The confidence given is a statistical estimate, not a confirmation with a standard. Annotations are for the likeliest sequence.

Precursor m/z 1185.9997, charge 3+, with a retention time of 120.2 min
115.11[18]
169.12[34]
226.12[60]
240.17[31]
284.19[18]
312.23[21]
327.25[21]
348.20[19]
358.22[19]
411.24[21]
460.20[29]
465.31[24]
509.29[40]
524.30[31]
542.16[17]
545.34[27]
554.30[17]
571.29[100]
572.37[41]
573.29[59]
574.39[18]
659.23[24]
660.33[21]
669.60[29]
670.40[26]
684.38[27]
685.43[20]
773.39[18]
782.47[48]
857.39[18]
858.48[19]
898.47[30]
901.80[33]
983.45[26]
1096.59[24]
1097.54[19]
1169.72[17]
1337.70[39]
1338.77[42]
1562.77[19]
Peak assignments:
115.11,a2
358.22,y3-17
460.20,b5
554.30,y5-17
571.29,y5
572.37,y5 M+1
573.29,b6
574.39,b6 M+1
669.60,y13^2+
684.38,y6
898.47,y8
901.80,y18^2+
983.45,b10
1096.59,b11
1097.54,b11 M+1
1169.72,y11
1337.70,y13
1338.77,b13-18
1562.77,y15
Best hit: AAM[+15.9949]LGLPLSLLPYSPDVPAAPQPAGTLTLLPVSLR (0.90)
Elemental formula: C164H271N39O46S
Monoisotopic mass: 3554.9786 Da
Share of listed intensity explained: 52%
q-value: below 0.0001

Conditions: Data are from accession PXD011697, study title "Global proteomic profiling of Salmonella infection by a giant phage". Origin (species): Salmonella phage SPN3US. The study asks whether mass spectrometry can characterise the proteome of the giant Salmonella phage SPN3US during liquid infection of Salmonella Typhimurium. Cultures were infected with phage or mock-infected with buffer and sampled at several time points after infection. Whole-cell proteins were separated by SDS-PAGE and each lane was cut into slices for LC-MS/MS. Sample details: material: cells; medium: M9CA medium with glucose. Digestion of the proteins employed trypsin. The data come from Orbitrap Fusion Lumos. Fragment m/z values are accurate only to about 0.5.